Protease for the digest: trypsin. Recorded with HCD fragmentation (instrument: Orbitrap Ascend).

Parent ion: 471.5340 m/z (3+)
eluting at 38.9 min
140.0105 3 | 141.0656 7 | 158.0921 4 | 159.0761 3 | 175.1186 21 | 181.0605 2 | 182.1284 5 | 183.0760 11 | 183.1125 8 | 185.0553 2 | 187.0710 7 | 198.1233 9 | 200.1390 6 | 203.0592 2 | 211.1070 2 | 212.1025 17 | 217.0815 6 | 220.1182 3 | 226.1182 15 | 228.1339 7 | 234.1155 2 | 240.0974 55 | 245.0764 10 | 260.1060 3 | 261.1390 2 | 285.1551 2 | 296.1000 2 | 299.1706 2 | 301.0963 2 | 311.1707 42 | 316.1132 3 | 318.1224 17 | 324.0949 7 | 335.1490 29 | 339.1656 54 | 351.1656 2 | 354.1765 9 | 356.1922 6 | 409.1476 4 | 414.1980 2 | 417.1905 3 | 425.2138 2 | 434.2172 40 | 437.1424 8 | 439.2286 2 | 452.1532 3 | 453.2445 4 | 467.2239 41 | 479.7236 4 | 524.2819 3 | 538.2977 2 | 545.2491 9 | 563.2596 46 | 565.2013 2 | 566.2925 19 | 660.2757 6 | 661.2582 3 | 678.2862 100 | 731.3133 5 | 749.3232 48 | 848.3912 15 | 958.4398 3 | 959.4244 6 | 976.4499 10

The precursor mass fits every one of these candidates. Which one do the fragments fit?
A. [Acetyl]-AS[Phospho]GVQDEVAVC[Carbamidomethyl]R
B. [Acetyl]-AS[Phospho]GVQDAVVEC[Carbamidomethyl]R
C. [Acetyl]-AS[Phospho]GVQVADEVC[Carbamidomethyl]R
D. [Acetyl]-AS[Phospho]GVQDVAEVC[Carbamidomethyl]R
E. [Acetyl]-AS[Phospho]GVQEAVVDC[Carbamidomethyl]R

Best fit: C
The matched b and y ions number 7 for A, 7 for B, 10 for C, 8 for D and 6 for E.

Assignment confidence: 99%
Assignments: 678.2862 -> y5, 240.0974 -> b3-H3PO4, 339.1656 -> b4-H3PO4, 749.3232 -> y6, 563.2596 -> y4, 467.2239 -> b5-H3PO4, 434.2172 -> y3, 335.1490 -> y2, 175.1186 -> y1, 566.2925 -> b6-H3PO4, 318.1224 -> y2-NH3, 848.3912 -> y7, 183.0760 -> b2-H3PO4, 245.0764 -> internal DE, 976.4499 -> y8, 545.2491 -> y4-H2O, 437.1424 -> b4, 324.0949 -> internal S[Phospho]GV, 187.0710 -> internal AD, 228.1339 -> internal VQ, 200.1390 -> internal VQ-CO, 217.0815 -> internal DE-CO, 660.2757 -> y5-H2O, 959.4244 -> y8-NH3, 731.3133 -> y6-H2O, 409.1476 -> a4, 479.7236 -> y8-H2O^2, 158.0921 -> y1-NH3, 661.2582 -> y5-NH3, 159.0761 -> internal AD-CO, 417.1905 -> y3-NH3, 316.1132 -> internal ADE, 452.1532 -> internal S[Phospho]GVQ, 260.1060 -> internal VC[Carbamidomethyl], 958.4398 -> y8-H2O, 285.1551 -> internal GVQ, 299.1706 -> internal QVA, 414.1980 -> internal QVAD, 565.2013 -> b5